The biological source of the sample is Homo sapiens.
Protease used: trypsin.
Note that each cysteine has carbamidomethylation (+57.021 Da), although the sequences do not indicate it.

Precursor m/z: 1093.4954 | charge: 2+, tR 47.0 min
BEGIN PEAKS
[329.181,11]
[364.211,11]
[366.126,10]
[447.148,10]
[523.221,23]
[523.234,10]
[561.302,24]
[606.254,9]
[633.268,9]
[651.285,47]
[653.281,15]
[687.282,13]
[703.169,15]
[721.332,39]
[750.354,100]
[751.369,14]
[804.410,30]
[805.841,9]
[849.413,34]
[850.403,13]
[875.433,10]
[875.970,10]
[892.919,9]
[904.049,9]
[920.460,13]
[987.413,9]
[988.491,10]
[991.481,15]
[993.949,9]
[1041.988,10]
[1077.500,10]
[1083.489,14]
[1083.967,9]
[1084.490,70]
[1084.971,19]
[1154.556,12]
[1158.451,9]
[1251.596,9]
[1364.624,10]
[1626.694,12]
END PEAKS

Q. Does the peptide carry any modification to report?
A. No modification to report.

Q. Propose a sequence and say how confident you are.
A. TLFQACTDEEAAVVQSCTR (very strong, 99%)

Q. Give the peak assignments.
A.
  750.354 y6
  1084.490 parent-H2O^2+
  651.285 y5
  721.332 b6
  849.413 y7
  561.302 b5
  1084.971 parent-NH3^2+
  920.460 y8
  523.234 y4
  1364.624 y12
  633.268 y5-H2O

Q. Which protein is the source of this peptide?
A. Dynein axonemal assembly factor 5 (DNAAF5, Q86Y56), residues 404 to 422.

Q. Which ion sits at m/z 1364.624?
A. mz=1364.624; ion=y12; description=the last 12 residues (DEEAAVVQSCTR), charge 1+